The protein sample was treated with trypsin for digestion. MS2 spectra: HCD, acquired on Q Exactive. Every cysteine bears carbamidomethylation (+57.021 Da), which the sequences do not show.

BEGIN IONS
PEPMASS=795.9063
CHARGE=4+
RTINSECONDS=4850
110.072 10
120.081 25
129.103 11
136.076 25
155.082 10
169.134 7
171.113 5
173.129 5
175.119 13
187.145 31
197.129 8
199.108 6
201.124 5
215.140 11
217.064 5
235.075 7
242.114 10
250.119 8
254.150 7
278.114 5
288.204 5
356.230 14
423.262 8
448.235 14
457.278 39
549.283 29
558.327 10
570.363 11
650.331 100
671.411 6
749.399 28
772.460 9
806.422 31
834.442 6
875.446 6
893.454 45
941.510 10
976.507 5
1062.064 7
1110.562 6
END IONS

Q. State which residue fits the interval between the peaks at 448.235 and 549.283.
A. The step is 101.048; threonine (T) has residue mass 101.048 and matches it.

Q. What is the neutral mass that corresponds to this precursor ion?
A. Multiplying (m/z − 1.00728) by 4 gives a neutral mass of 3179.596 Da.

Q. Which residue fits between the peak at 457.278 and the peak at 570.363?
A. Between the peaks lies a gap of 113.085, matching leucine or isoleucine (L/I), for which the residue mass is 113.084.

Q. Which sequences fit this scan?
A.
1) TLK[GG]LTTPTYGDLNHLVSATM[Oxidation]SGVTTCLR (confidence 99%)

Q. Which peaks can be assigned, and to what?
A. imm. H at 110.072; imm. Y at 136.076; internal-TP-CO at 171.113; internal-VT-CO at 173.129; y1+ at 175.119; a2+ at 187.145; b2-H2O+ at 197.129; internal-TP at 199.108; internal-VT at 201.124; b2+ at 215.140; internal-M[Oxidation]S-H2O at 217.064; internal-M[Oxidation]S at 235.075; y2+ at 288.204; internal-LK[GG] at 356.230; y3+ at 448.235; b3+ at 457.278; y4+ at 549.283; internal-K[GG]LTT at 558.327; b4+ at 570.363; y5+ at 650.331; b5+ at 671.411; y6+ at 749.399; b6+ at 772.460; y7+ at 806.422; y8-H2O+ at 875.446; y8+ at 893.454; b16++ at 941.510; b17-NH3++ at 976.507; b19-H2O++ at 1062.064

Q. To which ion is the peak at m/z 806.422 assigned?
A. At m/z 806.422 the ion is y7+, which denotes the last 7 residues (GVTTCLR), charge 1+.

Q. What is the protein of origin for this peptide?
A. Tubulin beta-4A chain (TUBB4A, P04350), residues 214 to 241; number of other genes with the same peptide: 4.

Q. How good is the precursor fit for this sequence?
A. Against the calculated m/z of 795.9061, the error is +0.2 ppm.